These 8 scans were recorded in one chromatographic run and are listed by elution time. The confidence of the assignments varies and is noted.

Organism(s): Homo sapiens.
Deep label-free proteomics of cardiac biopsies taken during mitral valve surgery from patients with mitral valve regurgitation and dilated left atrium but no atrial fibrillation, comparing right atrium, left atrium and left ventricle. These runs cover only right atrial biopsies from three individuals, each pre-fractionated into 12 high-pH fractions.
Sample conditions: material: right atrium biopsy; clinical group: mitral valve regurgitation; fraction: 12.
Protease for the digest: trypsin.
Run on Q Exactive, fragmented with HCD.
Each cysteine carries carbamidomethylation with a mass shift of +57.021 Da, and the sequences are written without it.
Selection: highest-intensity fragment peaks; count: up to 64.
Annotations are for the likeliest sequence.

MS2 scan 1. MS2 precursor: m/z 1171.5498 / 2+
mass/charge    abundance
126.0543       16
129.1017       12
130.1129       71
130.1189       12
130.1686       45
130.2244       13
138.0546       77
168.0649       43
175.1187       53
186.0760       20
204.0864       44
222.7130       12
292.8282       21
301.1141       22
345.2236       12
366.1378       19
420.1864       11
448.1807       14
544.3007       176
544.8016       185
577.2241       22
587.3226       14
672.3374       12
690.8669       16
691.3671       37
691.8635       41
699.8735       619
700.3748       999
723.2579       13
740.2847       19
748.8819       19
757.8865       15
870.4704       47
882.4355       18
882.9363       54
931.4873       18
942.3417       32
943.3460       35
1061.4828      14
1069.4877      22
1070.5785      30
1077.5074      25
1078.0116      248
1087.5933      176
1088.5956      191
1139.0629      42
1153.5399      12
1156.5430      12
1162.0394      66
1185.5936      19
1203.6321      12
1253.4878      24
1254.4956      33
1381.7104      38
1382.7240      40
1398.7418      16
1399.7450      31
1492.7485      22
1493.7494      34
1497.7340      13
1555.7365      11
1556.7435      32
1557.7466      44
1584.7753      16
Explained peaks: 175.1187 is y1 +R | 345.2236 is y3 +GL | 587.3226 is y5 +NQ | 1087.5933 is y10 | 544.3007 is y10^2 | 1398.7418 is y13 +PVD | 699.8735 is y13^2 | 882.4355 is y16^2 +YSD | 1077.5074 is y19^2 +NFE | 301.1141 is b3 +ADN | 448.1807 is b4 +F | 577.2241 is b5 +E | 740.2847 is b6 +Y | 942.3417 is b8 +SD | 1253.4878 is b11 +PVD | 1185.5936 is y11-17 | 1381.7104 is y13-17 | 690.8669 is y13-18^2 | 691.3671 is y13-17^2 | 723.2579 is b6-17 | 420.1864 is a4 | 1162.0394 is p-17^2 | 544.8016 is y10^2 iso1 | 691.8635 is y13-17^2 iso1 | 700.3748 is y13^2 iso1 | 882.9363 is y16^2 iso1 | 943.3460 is b8 iso1 | 1078.0116 is y19^2 iso1 | 1088.5956 is y10 iso1 | 1254.4956 is b11 iso1 | 1382.7240 is y13-17 iso1 | 1399.7450 is y13 iso1
Peptide call: ADNFEYSDPVDGSISRNQGLR picked at isotope +2
P(correct): 99%
Could also be: none close
Calculated mass: 2339.0778 Da
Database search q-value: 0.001
Protein: Phosphoglucomutase-1 (PGM1, P36871)

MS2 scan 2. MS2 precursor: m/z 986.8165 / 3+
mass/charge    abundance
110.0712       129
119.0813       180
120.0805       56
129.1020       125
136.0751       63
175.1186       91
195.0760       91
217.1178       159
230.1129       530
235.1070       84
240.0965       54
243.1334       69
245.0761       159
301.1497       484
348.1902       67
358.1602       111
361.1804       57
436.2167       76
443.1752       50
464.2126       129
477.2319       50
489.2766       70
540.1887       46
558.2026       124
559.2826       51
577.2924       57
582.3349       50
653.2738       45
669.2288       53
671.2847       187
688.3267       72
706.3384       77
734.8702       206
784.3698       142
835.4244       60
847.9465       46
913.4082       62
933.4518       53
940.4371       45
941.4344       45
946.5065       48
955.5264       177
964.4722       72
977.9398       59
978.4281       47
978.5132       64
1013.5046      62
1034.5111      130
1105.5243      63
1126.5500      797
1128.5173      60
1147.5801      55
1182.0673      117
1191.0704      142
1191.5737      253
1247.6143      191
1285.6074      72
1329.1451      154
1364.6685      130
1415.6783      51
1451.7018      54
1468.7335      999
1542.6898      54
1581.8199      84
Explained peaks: 175.1186 is y1 +R | 361.1804 is y3 +GE | 489.2766 is y4 +K | 933.4518 is y8 | 1034.5111 is y9 +T | 1468.7335 is y13 | 734.8702 is y13^2 | 1581.8199 is y14 +I | 847.9465 is y15^2 +L | 1013.5046 is y18^2 +SED | 1126.5500 is y20^2 +PE | 1191.0704 is y21^2 +E | 1247.6143 is y22^2 +L | 1329.1451 is y23^2 +Y | 1364.6685 is y24^2 +A | 230.1129 is b2 +TQ | 301.1497 is b3 +A | 464.2126 is b4 +Y | 577.2924 is b5 +L | 706.3384 is b6 +E | 1451.7018 is y13-17 | 1182.0673 is y21-18^2 | 559.2826 is b5-18 | 688.3267 is b6-18 | 436.2167 is a4 | 235.1070 is internal AY | 243.1334 is internal LE | 245.0761 is internal ED | 348.1902 is internal AYL | 358.1602 is internal EDL | 443.1752 is internal EPES | 477.2319 is internal AYLE | 558.2026 is internal PESED | 671.2847 is internal PESEDL | 110.0712 is imm(H) | 136.0751 is imm(Y) | 1191.5737 is y21^2 iso1
Peptide call: TQAYLEPESEDLIPSHLTSEVEKGER picked at isotope +1
P(correct): 99%
Could also be: none close
Calculated mass: 2956.4302 Da
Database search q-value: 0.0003
Protein: Cardiomyopathy-associated protein 5 (CMYA5, Q8N3K9)

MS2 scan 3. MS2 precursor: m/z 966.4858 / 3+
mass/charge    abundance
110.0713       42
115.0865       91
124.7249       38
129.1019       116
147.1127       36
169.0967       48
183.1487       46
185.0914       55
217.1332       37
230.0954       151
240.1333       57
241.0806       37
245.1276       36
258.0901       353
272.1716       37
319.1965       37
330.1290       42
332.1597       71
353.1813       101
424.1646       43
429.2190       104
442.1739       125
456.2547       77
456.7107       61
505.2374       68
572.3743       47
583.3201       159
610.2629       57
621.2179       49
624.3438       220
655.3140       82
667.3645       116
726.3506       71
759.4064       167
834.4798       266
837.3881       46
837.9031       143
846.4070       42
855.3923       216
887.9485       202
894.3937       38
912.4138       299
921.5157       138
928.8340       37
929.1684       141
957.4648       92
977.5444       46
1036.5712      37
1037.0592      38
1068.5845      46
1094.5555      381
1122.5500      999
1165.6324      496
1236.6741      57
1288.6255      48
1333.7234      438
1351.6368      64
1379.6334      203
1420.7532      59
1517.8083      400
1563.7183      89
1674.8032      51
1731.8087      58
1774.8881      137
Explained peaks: 272.1716 is y2 +PR | 456.2547 is y4 +PS | 624.3438 is y6 +PA | 834.4798 is y8 +PL | 921.5157 is y9 +S | 1068.5845 is y10 +F | 1165.6324 is y11 +P | 583.3201 is y11^2 | 1236.6741 is y12 +A | 1333.7234 is y13 +P | 667.3645 is y13^2 | 1420.7532 is y14 +S | 1517.8083 is y15 +P | 759.4064 is y15^2 | 1774.8881 is y17 +PC | 887.9485 is y17^2 | 429.2190 is b5 | 655.3140 is b7 +PE | 726.3506 is b8 +A | 855.3923 is b9 +E | 912.4138 is b10 +G | 456.7107 is b10^2 | 505.2374 is b11^2 +P | 1122.5500 is b12 +L | 1379.6334 is b14 +PC | 1563.7183 is b16 +PS | 1731.8087 is b18 +PA | 837.3881 is b9-18 | 1094.5555 is a12 | 1351.6368 is a14 | 169.0967 is internal AP | 185.0914 is internal PS | 217.1332 is internal PF-28 | 230.0954 is internal PC-28 | 245.1276 is internal PF | 258.0901 is internal PC | 330.1290 is internal EAE | 332.1597 is internal PFS | 353.1813 is internal PSPA | 442.1739 is internal PCPS | 610.2629 is internal PCPSPA
Peptide call: RGSGAPEAEGPLPCPSPAPFSPLPAPSPR picked at isotope +1
P(correct): 99%
Could also be: none close
Calculated mass: 2895.4338 Da
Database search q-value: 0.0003
Protein: Calcium/calmodulin-dependent protein kinase type II subunit beta (CAMK2B, Q13554)

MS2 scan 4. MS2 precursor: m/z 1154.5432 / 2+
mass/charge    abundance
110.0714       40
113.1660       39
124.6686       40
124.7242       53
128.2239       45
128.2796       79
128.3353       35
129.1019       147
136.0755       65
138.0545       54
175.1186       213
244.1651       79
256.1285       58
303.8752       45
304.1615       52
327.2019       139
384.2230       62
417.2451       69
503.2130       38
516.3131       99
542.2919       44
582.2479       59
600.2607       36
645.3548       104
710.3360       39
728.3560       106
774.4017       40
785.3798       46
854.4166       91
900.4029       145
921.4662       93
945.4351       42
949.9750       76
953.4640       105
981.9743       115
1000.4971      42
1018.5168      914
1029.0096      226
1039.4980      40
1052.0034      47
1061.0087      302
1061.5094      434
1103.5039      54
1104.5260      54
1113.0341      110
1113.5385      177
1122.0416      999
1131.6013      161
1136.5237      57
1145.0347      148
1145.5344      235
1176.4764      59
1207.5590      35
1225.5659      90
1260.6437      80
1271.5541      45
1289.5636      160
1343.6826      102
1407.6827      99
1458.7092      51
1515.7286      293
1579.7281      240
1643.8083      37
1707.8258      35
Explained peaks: 175.1186 is y1 +R | 304.1615 is y2 +E | 417.2451 is y3 +L | 516.3131 is y4 +V | 645.3548 is y5 +E | 774.4017 is y6 +E | 921.4662 is y7 +F | 1018.5168 is y8 +P | 1131.6013 is y9 +I | 1260.6437 is y10 +E | 1407.6827 is y11 +M[Oxidation] | 1579.7281 is y13 +GD | 1707.8258 is y14 +K | 854.4166 is y14^2 | 953.4640 is y16^2 +PT | 981.9743 is y17^2 +G | 1061.0087 is y19^2 +GT | 600.2607 is b7 | 728.3560 is b8 +K | 785.3798 is b9 +G | 900.4029 is b10 +D | 1176.4764 is b12 +M[Oxidation]E | 1289.5636 is b13 +I | 1343.6826 is y11-64 | 1458.7092 is y12-64 | 1515.7286 is y13-64 | 949.9750 is y17-64^2 | 1029.0096 is y19-64^2 | 1052.0034 is y19-18^2 | 582.2479 is b7-18 | 1225.5659 is b13-64 | 1271.5541 is b13-18 | 1122.0416 is p-64^2 | 1145.0347 is p-18^2 | 1145.5344 is p-17^2 | 256.1285 is internal TGP | 327.2019 is internal PTK | 384.2230 is internal GPTK | 503.2130 is internal PFEE | 1061.5094 is y19^2 iso1
Peptide call: ADGTGPTKGDM[Oxidation]EIPFEEVLER picked at isotope +1
P(correct): 99%
Could also be: none close
Calculated mass: 2306.0736 Da
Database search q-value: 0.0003
Protein: Wolframin (WFS1, O76024)

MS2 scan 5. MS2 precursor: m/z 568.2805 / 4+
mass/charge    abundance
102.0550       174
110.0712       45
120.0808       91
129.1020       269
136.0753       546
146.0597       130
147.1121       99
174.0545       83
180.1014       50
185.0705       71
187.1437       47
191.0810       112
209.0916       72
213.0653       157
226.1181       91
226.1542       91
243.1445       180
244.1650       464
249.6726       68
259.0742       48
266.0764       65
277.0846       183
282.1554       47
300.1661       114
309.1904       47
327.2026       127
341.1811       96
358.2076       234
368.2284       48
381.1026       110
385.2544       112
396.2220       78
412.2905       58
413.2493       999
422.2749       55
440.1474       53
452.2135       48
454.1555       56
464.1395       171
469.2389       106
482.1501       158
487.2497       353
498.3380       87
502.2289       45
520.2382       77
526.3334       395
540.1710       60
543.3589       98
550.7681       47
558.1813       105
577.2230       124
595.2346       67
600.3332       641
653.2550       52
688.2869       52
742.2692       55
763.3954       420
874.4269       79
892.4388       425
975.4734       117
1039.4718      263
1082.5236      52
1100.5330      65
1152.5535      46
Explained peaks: 147.1121 is y1 +K | 244.1650 is y2 +P | 358.2076 is y3 +N | 487.2497 is y4 +E | 600.3332 is y5 +L | 763.3954 is y6 +Y | 892.4388 is y7 +E | 1039.4718 is y8 +M[Oxidation] | 520.2382 is y8^2 | 1152.5535 is y9 +L | 243.1445 is b2 +NK | 300.1661 is b3 +G | 413.2493 is b4 +I | 129.1020 is y1-18 | 226.1542 is y2-18 | 341.1811 is y3-17 | 469.2389 is y4-18 | 874.4269 is y7-18 | 975.4734 is y8-64 | 226.1181 is b2-17 | 282.1554 is b3-18 | 396.2220 is b4-17 | 385.2544 is a4 | 259.0742 is internal M[Oxidation]E-18 | 277.0846 is internal M[Oxidation]E | 440.1474 is internal M[Oxidation]EY | 102.0550 is imm(E) | 136.0753 is imm(Y)
Peptide call: NKGITWGEETLM[Oxidation]EYLENPK picked at isotope +2
P(correct): 99%
Could also be: none close
Calculated mass: 2267.0780 Da
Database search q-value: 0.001
Protein: Cytochrome c (CYCS, P62894)

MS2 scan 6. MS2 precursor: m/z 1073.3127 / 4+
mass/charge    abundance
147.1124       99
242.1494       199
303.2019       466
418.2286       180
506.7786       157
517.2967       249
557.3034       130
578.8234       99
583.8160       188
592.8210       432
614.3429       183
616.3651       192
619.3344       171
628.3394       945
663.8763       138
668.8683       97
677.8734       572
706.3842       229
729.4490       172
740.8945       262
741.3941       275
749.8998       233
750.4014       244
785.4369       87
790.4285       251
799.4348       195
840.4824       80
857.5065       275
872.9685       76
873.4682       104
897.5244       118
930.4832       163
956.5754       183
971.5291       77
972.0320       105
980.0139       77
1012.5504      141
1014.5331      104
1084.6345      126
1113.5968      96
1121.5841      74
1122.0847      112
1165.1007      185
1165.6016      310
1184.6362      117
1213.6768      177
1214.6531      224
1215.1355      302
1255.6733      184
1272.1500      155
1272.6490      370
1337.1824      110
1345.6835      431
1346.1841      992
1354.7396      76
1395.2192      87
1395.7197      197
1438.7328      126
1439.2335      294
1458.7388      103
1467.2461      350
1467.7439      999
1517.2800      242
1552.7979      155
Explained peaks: none made
Peptide call: no reliable match

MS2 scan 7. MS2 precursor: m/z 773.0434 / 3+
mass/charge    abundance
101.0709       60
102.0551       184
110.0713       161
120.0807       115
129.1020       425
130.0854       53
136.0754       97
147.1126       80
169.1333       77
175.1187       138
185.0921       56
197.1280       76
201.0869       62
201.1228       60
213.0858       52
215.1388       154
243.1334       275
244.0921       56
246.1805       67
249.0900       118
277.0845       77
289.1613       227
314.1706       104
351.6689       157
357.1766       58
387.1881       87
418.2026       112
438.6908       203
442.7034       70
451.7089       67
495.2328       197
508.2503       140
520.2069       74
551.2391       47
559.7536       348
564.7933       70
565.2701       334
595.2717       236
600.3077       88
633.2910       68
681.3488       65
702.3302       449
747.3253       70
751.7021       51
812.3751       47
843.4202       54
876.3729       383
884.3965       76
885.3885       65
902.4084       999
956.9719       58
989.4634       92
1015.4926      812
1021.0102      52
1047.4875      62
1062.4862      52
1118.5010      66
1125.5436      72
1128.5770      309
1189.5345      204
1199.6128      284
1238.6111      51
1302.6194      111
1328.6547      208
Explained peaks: 175.1187 is y1 +R | 289.1613 is y2 +N | 418.2026 is y3 +E | 565.2701 is y4 +F | 702.3302 is y5 +H | 351.6689 is y5^2 | 387.1881 is y6^2 +A | 902.4084 is y7 +E | 451.7089 is y7^2 | 1015.4926 is y8 +I | 508.2503 is y8^2 | 1128.5770 is y9 +L | 564.7933 is y9^2 | 1199.6128 is y10 +A | 600.3077 is y10^2 | 1328.6547 is y11 +Q[Deamidated] | 956.9719 is y16^2 | 1021.0102 is y17^2 +K | 277.0845 is b2 +M[Oxidation]E | 520.2069 is b4 +KD | 633.2910 is b5 +L | 747.3253 is b6 +N | 876.3729 is b7 +E | 438.6908 is b7^2 | 989.4634 is b8 +L | 495.2328 is b8^2 | 1118.5010 is b9 +Q[Deamidated] | 559.7536 is b9^2 | 1189.5345 is b10 +A | 595.2717 is b10^2 | 1302.6194 is b11 +L | 884.3965 is y7-18 | 885.3885 is y7-17 | 442.7034 is y7-18^2 | 213.0858 is b2-64 | 812.3751 is b7-64 | 551.2391 is b9-17^2 | 1125.5436 is b10-64 | 249.0900 is a2 | 201.0869 is internal Q[Deamidated]A | 215.1388 is internal EL-28 | 243.1334 is internal EL | 244.0921 is internal NE | 314.1706 is internal LQ[Deamidated]A | 357.1766 is internal LNE | 102.0551 is imm(E) | 110.0713 is imm(H) | 120.0807 is imm(F)
Peptide call: M[Oxidation]EKDLNELQ[Deamidated]ALIEAHFENR
P(correct): 99%
Could also be: none close
Calculated mass: 2316.1056 Da
Precursor mass error: +1.2 ppm
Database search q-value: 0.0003
Protein: Troponin T, cardiac muscle (TNNT2, P45379)

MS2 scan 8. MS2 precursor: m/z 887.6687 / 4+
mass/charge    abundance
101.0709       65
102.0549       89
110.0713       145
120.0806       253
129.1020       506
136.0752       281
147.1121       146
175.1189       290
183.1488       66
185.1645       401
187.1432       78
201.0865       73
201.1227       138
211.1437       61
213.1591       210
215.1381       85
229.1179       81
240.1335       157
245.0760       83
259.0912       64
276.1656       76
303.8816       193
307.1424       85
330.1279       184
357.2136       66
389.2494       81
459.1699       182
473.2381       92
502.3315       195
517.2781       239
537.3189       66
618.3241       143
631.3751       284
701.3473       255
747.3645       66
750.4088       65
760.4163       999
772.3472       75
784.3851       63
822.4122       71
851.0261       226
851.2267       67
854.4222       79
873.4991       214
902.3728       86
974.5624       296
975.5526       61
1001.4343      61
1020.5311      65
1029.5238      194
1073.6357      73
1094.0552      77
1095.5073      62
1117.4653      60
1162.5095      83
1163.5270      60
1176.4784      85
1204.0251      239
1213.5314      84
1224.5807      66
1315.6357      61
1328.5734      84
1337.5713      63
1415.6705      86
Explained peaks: 175.1189 is y1 +R | 276.1656 is y2 +T | 389.2494 is y3 +L | 502.3315 is y4 +L | 631.3751 is y5 +E | 760.4163 is y6 +E | 873.4991 is y7 +I | 974.5624 is y8 +T | 357.2136 is b3 +EKV | 902.3728 is b8 | 1001.4343 is b9 +V | 1020.5311 is y18-17^2 | 240.1335 is b2-18 | 1204.0251 is b22-17^2 | 102.0549 is a1 | 330.1279 is internal DDV | 459.1699 is internal EDDV | 110.0713 is imm(H)
Peptide call: EKVADEDDVDNEEAALLHEEATM[Oxidation]TIEELLTR picked at isotope +3
P(correct): 85%
Could also be: none close
Calculated mass: 3543.6410 Da
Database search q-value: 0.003
Protein: Protein phosphatase 1G (PPM1G, O15355)